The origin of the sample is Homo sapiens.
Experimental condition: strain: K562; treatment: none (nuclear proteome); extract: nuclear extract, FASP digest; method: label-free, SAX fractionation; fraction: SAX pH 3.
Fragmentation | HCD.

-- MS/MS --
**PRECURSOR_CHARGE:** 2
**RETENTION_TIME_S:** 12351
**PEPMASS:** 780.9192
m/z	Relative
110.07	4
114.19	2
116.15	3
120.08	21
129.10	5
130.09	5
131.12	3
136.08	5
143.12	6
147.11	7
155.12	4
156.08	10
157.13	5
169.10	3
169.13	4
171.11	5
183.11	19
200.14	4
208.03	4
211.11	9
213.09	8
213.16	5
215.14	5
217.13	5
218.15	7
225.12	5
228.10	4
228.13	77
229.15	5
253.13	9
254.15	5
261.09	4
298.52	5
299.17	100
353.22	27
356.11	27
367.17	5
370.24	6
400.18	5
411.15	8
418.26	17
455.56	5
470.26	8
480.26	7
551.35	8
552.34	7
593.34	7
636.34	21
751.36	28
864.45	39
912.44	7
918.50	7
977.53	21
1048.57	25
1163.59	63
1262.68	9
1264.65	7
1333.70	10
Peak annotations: 147.11 is y1; 218.15 is y2; 418.26 is y4; 636.34 is y6; 751.36 is y7; 864.45 is y8; 977.53 is y9; 1048.57 is y10; 1163.59 is y11; 1333.70 is y13; 228.13 is b2; 299.17 is b3; 129.10 is y1-H2O; 130.09 is y1-NH3; 480.26 is y9-H2O 2+; 211.11 is b2-NH3; 200.14 is a2; 143.12 is internal AV-CO; 171.11 is internal AV; 400.18 is internal NAVD
Proposed peptide: LNAVDALIDSMSLAK [99%]
PTMs: none
Elemental formula: C67H117N17O23S
Error: +0.6 ppm
Intensity explained: 62%
Protein match: X-ray repair cross-complementing protein 5 (XRCC5, P13010)
Location: 451-465
Taxon: Homo sapiens
Order not shown by the fragments: L1-N2, S10-M11, S12-L13